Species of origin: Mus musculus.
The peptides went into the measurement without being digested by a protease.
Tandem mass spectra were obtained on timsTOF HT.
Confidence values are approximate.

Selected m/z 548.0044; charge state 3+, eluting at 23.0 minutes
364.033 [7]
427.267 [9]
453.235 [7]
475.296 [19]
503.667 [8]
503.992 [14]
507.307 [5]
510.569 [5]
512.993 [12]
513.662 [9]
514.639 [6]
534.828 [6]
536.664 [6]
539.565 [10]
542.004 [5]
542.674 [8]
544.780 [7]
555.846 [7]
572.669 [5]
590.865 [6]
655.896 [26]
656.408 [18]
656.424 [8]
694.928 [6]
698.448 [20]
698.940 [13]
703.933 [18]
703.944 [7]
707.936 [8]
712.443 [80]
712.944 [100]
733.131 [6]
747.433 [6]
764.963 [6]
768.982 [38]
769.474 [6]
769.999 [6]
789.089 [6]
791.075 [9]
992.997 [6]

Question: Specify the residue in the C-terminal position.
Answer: Serine [S].

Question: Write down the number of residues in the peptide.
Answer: 15 amino acid residues.

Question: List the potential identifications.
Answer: LNKAKTLGQRLSLLS
Certainty: very high
Alternatives: none close

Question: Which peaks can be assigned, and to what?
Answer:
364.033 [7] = unknown
427.267 [9] = b4
453.235 [7] = unknown
475.296 [19] = unknown
503.667 [8] = unknown
503.992 [14] = unknown
507.307 [5] = unknown
510.569 [5] = unknown
512.993 [12] = unknown
513.662 [9] = unknown
514.639 [6] = unknown
534.828 [6] = unknown
536.664 [6] = unknown
539.565 [10] = unknown
542.004 [5] = precursor-H2O+++
542.674 [8] = unknown
544.780 [7] = unknown
555.846 [7] = b10++
572.669 [5] = unknown
590.865 [6] = unknown
655.896 [26] = b12++
656.408 [18] = b6
656.424 [8] = unknown
694.928 [6] = unknown
698.448 [20] = unknown
698.940 [13] = y13-H2O++
703.933 [18] = b13-NH3++
703.944 [7] = unknown
707.936 [8] = y13++
712.443 [80] = b13++
712.944 [100] = b13++ 13C
733.131 [6] = unknown
747.433 [6] = unknown
764.963 [6] = y14++
768.982 [38] = b14++
769.474 [6] = unknown
769.999 [6] = unknown
789.089 [6] = unknown
791.075 [9] = unknown
992.997 [6] = unknown

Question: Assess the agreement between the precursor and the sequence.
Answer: The expected m/z is 548.0052, making the error -1.4 ppm.

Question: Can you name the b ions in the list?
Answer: b4, b6, b10, b12, b13 and b14.

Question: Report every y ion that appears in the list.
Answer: y13 and y14.

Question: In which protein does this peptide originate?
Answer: Trifunctional enzyme subunit beta, mitochondrial (Hadhb, Q99JY0), residues 187 to 201.